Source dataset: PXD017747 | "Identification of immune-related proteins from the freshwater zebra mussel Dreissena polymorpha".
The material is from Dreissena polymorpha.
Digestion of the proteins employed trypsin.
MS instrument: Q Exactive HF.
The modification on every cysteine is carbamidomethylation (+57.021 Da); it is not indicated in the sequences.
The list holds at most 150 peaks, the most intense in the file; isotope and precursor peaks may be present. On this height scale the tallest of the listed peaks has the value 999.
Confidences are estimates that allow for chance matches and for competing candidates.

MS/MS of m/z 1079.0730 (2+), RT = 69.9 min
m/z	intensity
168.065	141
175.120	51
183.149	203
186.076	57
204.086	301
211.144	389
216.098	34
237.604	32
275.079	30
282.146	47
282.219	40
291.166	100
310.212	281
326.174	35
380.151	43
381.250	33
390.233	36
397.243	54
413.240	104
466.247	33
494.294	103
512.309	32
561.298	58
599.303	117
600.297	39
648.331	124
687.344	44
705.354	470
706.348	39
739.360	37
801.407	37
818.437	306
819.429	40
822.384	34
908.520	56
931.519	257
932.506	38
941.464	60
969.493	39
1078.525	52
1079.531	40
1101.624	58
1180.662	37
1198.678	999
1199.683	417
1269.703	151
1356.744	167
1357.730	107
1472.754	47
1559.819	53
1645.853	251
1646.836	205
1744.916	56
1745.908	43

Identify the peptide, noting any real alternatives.
TTPLVSSDSAPGIIIGSGNVGSK
Confidence: 0.99

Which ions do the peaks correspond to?
PL-CO internal (183.149) | PL internal (211.144) | b3-H2O (282.146) | y3 (291.166) | PLV internal (310.212) | PGII internal (381.250) | y4 (390.233) | PLVS internal (397.243) | b4 (413.240) | b5-H2O (494.294) | b5 (512.309) | y6 (561.298) | PLVSSD internal (599.303) | y7 (648.331) | y8-H2O (687.344) | y8 (705.354) | b8 (801.407) | y9 (818.437) | y10 (931.519) | b10-H2O (941.464) | y12 (1101.624) | y13-H2O (1180.662) | y13 (1198.678) | y13 M+1 (1199.683) | y14 (1269.703) | y15 (1356.744) | y18 (1645.853) | y19 (1744.916) | y19 M+1 (1745.908)

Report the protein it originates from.
Sortilin-related receptor (DPMN_031557, A0A9D4RJF5), residues 484 to 506.

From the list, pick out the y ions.
y3, y4, y6, y7, y8, y9, y10, y12, y13, y14, y15, y18 and y19.